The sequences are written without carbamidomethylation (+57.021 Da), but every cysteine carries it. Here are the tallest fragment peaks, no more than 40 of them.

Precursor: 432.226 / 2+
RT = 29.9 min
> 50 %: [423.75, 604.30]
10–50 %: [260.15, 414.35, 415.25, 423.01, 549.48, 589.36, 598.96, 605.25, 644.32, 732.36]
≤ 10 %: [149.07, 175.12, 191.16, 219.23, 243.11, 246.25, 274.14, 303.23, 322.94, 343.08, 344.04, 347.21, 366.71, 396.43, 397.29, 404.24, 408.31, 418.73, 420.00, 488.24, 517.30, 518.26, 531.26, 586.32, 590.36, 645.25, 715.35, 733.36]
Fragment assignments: 404.24 (y3), 517.30 (y4), 604.30 (y5), 732.36 (y6), 366.71 (y6²⁺), 260.15 (b2), 347.21 (b3), 586.32 (y5-H2O), 715.35 (y6-NH3), 243.11 (b2-NH3), 423.01 (precursor-H2O²⁺), 605.25 (y5 iso1), 733.36 (y6 iso1)
Leading candidate: MQSIWAK (0.99)
Modified residues: none
Chemical formula: C39H62N10O10S
Theoretical neutral mass: 862.4371 Da
Bonds covered: 4 of 6
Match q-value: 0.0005
Protein's organism: Chlamydomonas reinhardtii
Residues the ladder does not order: W5-K7

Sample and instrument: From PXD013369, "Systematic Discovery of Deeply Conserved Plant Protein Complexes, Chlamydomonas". The sample originates from Chlamydomonas reinhardtii. Recorded for this sample: run type: fraction series; material: whole cells; fraction: 50. Proteolysis was carried out with trypsin. MS2 fragmentation method: CID. Expect fragment mass errors of up to 0.5 m/z.